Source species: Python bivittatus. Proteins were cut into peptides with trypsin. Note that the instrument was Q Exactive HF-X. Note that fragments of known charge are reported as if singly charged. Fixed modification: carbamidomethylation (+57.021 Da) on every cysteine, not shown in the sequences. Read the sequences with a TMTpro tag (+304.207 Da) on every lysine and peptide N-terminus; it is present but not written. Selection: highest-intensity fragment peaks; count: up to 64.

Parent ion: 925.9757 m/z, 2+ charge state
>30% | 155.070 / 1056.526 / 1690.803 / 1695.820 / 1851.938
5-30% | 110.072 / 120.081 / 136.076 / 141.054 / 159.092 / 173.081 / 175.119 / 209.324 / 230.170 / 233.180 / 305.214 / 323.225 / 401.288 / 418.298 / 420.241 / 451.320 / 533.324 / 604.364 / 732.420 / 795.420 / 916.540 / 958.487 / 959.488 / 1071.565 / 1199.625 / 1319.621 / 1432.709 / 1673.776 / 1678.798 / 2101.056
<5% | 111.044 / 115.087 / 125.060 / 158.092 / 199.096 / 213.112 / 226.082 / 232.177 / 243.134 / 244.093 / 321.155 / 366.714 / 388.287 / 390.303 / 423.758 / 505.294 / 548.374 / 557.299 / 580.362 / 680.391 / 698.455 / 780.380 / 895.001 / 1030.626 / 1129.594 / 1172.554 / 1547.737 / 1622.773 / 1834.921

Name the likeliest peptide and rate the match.
DIFDYIQWQYR
Conf.: 99%

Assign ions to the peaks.
120.081 (imm. F); 136.076 (imm. Y); 158.092 (y1-17); 159.092 (imm. W); 175.119 (y1); 305.214 (tag ion); 321.155 (y2-17); 420.241 (b1); 533.324 (b2); 680.391 (b3); 780.380 (y5); 795.420 (b4); 958.487 (b5); 1056.526 (y7); 1071.565 (b6); 1199.625 (b7)

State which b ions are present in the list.
b1, b2, b3, b4, b5, b6 and b7.

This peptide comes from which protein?
DNA polymerase (POLB, A0A9F5IMR2), residues 306 to 316.

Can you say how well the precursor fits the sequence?
Taking 925.9735 as the calculated m/z, the error equals +2.4 ppm.